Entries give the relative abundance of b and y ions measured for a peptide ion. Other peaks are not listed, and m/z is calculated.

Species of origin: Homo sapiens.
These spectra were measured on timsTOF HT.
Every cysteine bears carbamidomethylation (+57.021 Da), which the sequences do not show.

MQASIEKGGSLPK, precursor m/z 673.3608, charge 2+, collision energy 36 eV
244.166 → 58 y2
331.143 → 55 b3
357.250 → 46 y3
418.175 → 69 b4
558.325 → 28 y6
660.302 → 42 b6
686.420 → 27 y7
815.462 → 100 y8
928.546 → 45 y9
1015.578 → 37 y10
1086.615 → 19 y11
1102.556 → 15 b11
1214.674 → 43 y12

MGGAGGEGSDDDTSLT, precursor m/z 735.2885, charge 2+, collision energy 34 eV
560.213 → 100 b7
651.283 → 28 y6
704.267 → 36 b9
766.310 → 40 y7
819.294 → 15 b10
934.321 → 18 b11
1150.395 → 17 b13
1237.427 → 26 b14

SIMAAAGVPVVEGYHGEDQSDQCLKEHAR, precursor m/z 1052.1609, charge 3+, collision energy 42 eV
403.201 → 66 b4
474.238 → 35 b5
545.275 → 100 b6
602.297 → 95 b7
701.365 → 67 b8
1227.559 → 31 y21 2+
1277.093 → 90 y22 2+
1305.604 → 45 y23 2+
1341.122 → 77 y24 2+
1376.641 → 72 y25 2+
1482.741 → 28 b15

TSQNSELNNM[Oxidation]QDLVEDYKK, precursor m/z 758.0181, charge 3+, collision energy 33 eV
569.293 → 69 y9 2+
647.263 → 44 b6
682.341 → 100 y5
813.396 → 53 y13 2+
877.917 → 93 y14 2+
978.454 → 68 y16 2+
1009.520 → 50 y8
1042.484 → 72 y17 2+

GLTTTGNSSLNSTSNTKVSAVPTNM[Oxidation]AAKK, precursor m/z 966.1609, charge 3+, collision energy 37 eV
373.208 → 90 b4
474.256 → 23 b5
678.360 → 54 y6
876.461 → 100 y8
961.477 → 66 b20 2+
1126.581 → 98 y22 2+
1212.113 → 50 y24 2+
1262.637 → 47 y25 2+
1313.161 → 51 y26 2+
1363.685 → 46 y27 2+

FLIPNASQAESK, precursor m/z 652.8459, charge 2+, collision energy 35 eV
234.145 → 50 y2
261.160 → 77 b2
363.187 → 43 y3
374.244 → 31 b3
434.225 → 32 y4
562.283 → 14 y5
649.315 → 55 y6
656.377 → 48 b6
720.352 → 20 y7
834.395 → 42 y8
931.448 → 100 y9
1044.532 → 18 y10

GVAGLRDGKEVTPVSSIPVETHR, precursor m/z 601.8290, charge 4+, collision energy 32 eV
413.226 → 95 y3
513.272 → 91 y9 2+
542.268 → 35 y4
592.325 → 75 b12 2+
690.386 → 100 b14 2+
738.389 → 75 y6
777.418 → 92 b16 2+
851.473 → 35 y7

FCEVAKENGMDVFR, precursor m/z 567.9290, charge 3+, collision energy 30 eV
421.256 → 93 y3
437.149 → 42 b3
536.283 → 52 y4
667.323 → 55 y5
697.840 → 100 y12 2+
724.345 → 46 y6
777.856 → 67 y13 2+
838.388 → 22 y7
967.430 → 39 y8
1095.525 → 26 y9
1166.562 → 56 y10

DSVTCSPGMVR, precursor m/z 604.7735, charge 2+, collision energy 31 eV
302.135 → 53 b3
559.302 → 70 y5
646.334 → 48 y6
650.245 → 27 b6
806.365 → 40 y7
907.412 → 100 y8
935.360 → 35 b9

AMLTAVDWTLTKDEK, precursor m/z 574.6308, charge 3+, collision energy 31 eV
653.338 → 43 y11 2+
733.409 → 100 y6
834.457 → 53 y7
1135.563 → 47 y9
1234.631 → 26 y10

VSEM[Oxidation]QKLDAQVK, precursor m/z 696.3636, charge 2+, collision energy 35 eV
246.181 → 100 y2
445.277 → 64 y4
463.186 → 65 b4
832.423 → 44 b7
1245.614 → 66 b11